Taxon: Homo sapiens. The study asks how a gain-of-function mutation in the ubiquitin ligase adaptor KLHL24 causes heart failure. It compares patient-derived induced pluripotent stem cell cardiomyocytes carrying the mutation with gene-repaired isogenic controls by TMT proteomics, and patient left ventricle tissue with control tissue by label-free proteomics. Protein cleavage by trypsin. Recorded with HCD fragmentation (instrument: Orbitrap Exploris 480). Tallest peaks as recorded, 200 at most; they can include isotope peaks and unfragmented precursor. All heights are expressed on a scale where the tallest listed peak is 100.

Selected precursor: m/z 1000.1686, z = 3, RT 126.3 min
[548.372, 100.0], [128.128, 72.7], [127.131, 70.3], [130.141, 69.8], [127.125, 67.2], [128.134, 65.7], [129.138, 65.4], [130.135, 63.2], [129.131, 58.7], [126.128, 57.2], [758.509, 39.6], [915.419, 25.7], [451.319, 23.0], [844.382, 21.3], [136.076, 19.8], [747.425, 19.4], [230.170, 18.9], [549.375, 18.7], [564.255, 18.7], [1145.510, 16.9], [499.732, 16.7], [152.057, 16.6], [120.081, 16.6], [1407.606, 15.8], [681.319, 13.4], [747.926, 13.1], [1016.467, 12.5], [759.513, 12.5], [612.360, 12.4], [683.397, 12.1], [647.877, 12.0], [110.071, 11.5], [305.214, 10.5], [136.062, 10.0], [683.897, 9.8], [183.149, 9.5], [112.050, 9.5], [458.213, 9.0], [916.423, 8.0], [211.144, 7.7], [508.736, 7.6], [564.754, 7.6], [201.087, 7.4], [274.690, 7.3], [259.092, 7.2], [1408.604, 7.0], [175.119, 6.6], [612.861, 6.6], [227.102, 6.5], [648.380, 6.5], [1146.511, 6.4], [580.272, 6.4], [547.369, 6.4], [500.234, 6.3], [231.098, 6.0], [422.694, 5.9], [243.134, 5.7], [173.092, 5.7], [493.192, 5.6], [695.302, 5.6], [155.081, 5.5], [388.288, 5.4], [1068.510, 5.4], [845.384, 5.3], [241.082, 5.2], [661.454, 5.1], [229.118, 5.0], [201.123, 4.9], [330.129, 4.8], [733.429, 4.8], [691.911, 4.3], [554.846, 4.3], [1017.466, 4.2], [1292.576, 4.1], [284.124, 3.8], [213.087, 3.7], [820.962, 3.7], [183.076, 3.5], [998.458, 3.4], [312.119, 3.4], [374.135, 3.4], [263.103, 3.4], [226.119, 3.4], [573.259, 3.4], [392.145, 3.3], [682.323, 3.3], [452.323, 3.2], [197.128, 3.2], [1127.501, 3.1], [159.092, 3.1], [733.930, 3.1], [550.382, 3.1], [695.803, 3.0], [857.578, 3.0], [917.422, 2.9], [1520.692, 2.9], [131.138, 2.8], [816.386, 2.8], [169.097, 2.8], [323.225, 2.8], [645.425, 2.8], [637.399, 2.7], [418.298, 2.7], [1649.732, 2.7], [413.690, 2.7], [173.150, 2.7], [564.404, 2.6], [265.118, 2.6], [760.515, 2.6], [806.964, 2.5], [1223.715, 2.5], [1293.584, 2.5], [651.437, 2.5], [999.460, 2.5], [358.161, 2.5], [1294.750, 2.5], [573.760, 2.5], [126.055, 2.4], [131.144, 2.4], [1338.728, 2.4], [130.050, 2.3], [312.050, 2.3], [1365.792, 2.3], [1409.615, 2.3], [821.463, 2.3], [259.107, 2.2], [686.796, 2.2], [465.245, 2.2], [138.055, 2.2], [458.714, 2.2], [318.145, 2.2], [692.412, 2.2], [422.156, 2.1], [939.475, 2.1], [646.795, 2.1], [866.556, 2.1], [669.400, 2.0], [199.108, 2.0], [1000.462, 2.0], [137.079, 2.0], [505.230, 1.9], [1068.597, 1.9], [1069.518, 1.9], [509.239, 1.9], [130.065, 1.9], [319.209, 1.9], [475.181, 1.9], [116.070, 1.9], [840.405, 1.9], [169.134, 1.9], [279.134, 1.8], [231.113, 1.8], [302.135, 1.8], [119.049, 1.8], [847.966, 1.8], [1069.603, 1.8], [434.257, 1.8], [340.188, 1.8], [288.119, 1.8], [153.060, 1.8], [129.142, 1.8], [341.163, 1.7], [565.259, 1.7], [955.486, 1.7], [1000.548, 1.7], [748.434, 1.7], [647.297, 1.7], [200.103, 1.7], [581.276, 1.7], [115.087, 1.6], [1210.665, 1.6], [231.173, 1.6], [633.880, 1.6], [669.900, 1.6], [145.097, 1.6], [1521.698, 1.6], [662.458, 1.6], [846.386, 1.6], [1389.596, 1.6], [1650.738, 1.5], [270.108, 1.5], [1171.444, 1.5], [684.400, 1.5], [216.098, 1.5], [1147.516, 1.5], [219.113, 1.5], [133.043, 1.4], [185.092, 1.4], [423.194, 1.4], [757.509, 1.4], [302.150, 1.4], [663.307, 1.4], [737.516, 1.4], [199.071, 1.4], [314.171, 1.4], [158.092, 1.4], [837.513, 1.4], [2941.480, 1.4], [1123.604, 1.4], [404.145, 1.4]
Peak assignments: 451.319 y1, 548.372 y2, 274.690 y2^2, 661.454 y3, 758.509 y4, 857.578 y5, 465.245 b1, 580.272 b2, 681.319 b3, 844.382 b4, 915.419 b5, 1016.467 b6, 1145.510 b7, 1292.576 b8, 1407.606 b9, 1520.692 b10, 1649.732 b11, 663.307 b3-18, 998.458 b6-18, 1127.501 b7-18, 1389.596 b9-18, 816.386 a4, 145.097 internal AT-28, 155.081 internal AT-18, 169.134 internal VP-28, 173.092 internal AT, 183.076 internal EA-18, 183.149 internal PL-28, 197.128 internal VP, 201.087 internal EA, 201.123 internal DL-28, 211.144 internal PL, 213.087 internal TE-18, 229.118 internal DL, 231.098 internal TE, 241.082 internal EE-18, 243.134 internal LE, 259.092 internal EE, 263.103 internal FD, 265.118 internal TY, 284.124 internal ATE-18, 302.135 internal ATE, 312.119 internal EAE-18, 314.171 internal LEA, 330.129 internal EAE, 358.161 internal DLE, 374.135 internal EFD-18, 392.145 internal EFD, 404.145 internal EEY-18, 422.156 internal EEY, 493.192 internal TEFD, 505.230 internal EFDL, 120.081 imm(F), 133.043 imm(C(cam)), 136.076 imm(Y), 305.214 intact tag, 126.128 reporter, 127.125 reporter, 127.131 reporter, 128.128 reporter, 128.134 reporter, 129.131 reporter, 129.138 reporter, 129.142 reporter, 130.135 reporter, 130.141 reporter, 131.138 reporter, 131.144 reporter, 137.079 imm(Y)+i, 452.323 y1+i, 549.375 y2+i, 550.382 y2+2i, 581.276 b2+i, 662.458 y3+i, 682.323 b3+i, 759.513 y4+i, 760.515 y4+2i, 845.384 b4+i, 846.386 b4+2i, 916.423 b5+i, 917.422 b5+2i, 999.460 b6-18+i, 1000.462 b6-18+2i, 1017.466 b6+i, 1146.511 b7+i, 1147.516 b7+2i, 1293.584 b8+i, 1408.604 b9+i, 1409.615 b9+2i, 1521.698 b10+i, 1650.738 b11+i
Best hit: [+304.2071]-C[+57.0215]DTYATEFDLEAEEYVPLPK[+304.2071]
Match confidence: confident
Other candidates: nothing close
Monoisotopic mass: 2997.4815 Da
Explained intensity: 73%
Bonds covered: 16 of 19
Protein match: RuvB-like 1 (RUVBL1, Q9Y265)
Protein positions: 206-225
Species: Homo sapiens
Residues whose order the peaks leave open: A12-Y15
Apparently also in the isolation window: [+304.2071]-EYNEVEPIILSVGEEDEVSIK[+304.2071]/3 at m/z 1000.54, with 564.404 y2, 651.437 y3, 840.405 b4, 939.475 b5, 1068.510 b6